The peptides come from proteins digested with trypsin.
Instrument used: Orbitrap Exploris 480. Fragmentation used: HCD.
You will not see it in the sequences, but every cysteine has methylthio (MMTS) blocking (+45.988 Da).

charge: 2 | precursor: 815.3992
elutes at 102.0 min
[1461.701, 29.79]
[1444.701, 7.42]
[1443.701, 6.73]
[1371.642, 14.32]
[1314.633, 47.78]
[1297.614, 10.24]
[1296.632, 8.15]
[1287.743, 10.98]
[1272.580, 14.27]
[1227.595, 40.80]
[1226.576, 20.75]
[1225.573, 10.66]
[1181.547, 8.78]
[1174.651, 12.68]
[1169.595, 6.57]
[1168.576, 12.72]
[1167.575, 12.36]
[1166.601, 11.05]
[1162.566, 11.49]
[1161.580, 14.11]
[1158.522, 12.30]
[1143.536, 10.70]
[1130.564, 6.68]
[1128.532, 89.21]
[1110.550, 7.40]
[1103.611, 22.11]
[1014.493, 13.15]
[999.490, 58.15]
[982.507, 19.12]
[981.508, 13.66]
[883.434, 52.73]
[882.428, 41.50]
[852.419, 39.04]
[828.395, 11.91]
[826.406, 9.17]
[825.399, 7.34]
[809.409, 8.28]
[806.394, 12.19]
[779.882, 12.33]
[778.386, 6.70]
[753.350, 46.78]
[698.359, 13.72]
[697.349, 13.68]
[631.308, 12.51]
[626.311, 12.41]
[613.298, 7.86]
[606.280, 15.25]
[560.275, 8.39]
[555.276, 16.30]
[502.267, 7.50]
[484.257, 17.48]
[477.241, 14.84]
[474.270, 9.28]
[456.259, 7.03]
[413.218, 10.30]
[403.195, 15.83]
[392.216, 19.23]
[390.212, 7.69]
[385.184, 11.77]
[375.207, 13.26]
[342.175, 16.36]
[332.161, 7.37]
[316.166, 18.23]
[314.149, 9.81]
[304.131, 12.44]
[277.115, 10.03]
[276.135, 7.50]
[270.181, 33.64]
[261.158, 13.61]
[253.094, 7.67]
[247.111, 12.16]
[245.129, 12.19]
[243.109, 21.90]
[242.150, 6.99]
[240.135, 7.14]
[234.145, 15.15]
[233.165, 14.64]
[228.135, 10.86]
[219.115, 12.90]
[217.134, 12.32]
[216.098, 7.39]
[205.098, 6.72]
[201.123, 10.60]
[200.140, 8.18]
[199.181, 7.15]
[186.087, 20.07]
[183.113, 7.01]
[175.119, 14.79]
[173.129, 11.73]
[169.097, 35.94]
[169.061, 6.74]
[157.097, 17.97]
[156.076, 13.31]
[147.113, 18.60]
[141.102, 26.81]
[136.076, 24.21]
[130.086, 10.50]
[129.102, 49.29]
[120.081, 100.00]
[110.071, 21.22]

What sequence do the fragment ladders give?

Precursor m/z 815.3992 at 2+ works out to 1628.784 Da neutral mass.

y series from the C-terminal end, starting value H2O + H+ (19.018):
y1 175.119: +156.101 = R
y 390.212: +215.093 = a gap that may be N + T, or Q + S (this step gives no order)
y 477.241: +87.029 = S
y 606.280: +129.039 = E
y 753.350: +147.070 = F
y 852.419: +99.069 = V
y 999.490: +147.071 = F
y 1128.532: +129.042 = E
y 1227.595: +99.063 = V
y 1314.633: +87.038 = S
y 1461.701: +147.068 = F
From the last y ion up to MH+: 168.09 = a gap that may be A + P (this step gives no order)

With a proton (1.007) as the starting point, the b ladder from the N-terminus reads:
b2 169.097: +168.090 = a gap that may be A + P (this step gives no order)
b3 316.166: +147.069 = F
b4 403.195: +87.029 = S
b5 502.267: +99.072 = V
b6 631.308: +129.041 = E
b7 778.386: +147.078 = F
b 1297.614: +519.228 = a stretch that the mass alone does not identify
The last b ion falls 314.17 short of MH+ minus water, which corresponds to a gap that may be K + W (this step gives no order)

From b 1297.614, y 390.212 and the neutral mass: 57.03 = G
From b 1297.614, y 175.119 and the neutral mass: 158.07 = a gap that may be A + S, or G + T (this step gives no order)

These steps get as far as <gap 168.090>FSVEFVFESG<gap 158.07>R, leaving the gaps open.

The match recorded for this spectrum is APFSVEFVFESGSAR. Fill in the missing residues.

168.090: AP, 168.090 by calculation
158.07: SA, 158.069 by calculation
Calculated mass 1628.783 Da; observed 1628.784 Da.

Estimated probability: 0.99
Peak labels:
* 120.081 = immonium F
* 141.102 = a2
* 169.097 = b2
* 175.119 = y1
* 216.098 = internal GSA
* 217.134 = internal PF-CO
* 245.129 = internal PF
* 314.149 = internal PFS-H2O
* 316.166 = b3
* 332.161 = internal PFS
* 385.184 = b4-H2O
* 390.212 = y4
* 403.195 = b4
* 474.270 = a5
* 477.241 = y5
* 484.257 = b5-H2O
* 502.267 = b5
* 560.275 = internal PFSVE
* 606.280 = y6
* 613.298 = b6-H2O
* 631.308 = b6
* 753.350 = y7
* 778.386 = b7
* 779.882 = y14^2+
* 806.394 = p-H2O^2+
* 852.419 = y8
* 999.490 = y9
* 1128.532 = y10
* 1227.595 = y11
* 1296.632 = y12-H2O
* 1297.614 = b12
* 1314.633 = y12
* 1443.701 = y13-H2O
* 1444.701 = y13-H2O M+1
* 1461.701 = y13